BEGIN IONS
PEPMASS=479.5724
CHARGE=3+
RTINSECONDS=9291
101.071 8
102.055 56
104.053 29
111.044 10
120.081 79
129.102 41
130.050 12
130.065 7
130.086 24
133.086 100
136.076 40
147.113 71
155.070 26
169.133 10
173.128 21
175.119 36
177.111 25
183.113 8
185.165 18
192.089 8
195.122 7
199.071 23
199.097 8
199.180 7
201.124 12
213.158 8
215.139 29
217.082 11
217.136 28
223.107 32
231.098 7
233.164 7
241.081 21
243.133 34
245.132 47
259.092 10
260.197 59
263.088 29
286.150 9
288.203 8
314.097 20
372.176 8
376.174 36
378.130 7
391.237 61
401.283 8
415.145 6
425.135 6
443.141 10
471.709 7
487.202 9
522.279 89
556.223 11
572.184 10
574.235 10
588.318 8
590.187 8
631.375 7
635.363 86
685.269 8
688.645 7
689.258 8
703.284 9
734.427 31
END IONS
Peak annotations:
* 147.113 = y_1
* 260.197 = y_2
* 391.237 = y_3
* 522.279 = y_4
* 635.363 = y_5
* 734.427 = y_6
* 243.133 = b_2
* 372.176 = b_3
* 487.202 = b_4
* 574.235 = b_5
* 703.284 = b_6
* 129.102 = y_1-H2O
* 130.086 = y_1-NH3
* 556.223 = b_5-H2O
* 685.269 = b_6-H2O
* 215.139 = a_2
* 376.174 = int. LMM
* 102.055 = imm. E
* 104.053 = imm. M
Rank 1: IEEDSEVLMMIK
ID confidence: confident
PTMs: none | Molecular formula: C61H105N13O22S2 | Theoretical neutral mass: 1435.6939 Da | Precursor error: +1.1 ppm | Intensity explained: 47%

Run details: organism=Homo sapiens. Sample details: material: colorectal tissue, microdissected cells (FFPE); clinical group: cancer. Enzyme: trypsin. Acquired with HCD fragmentation.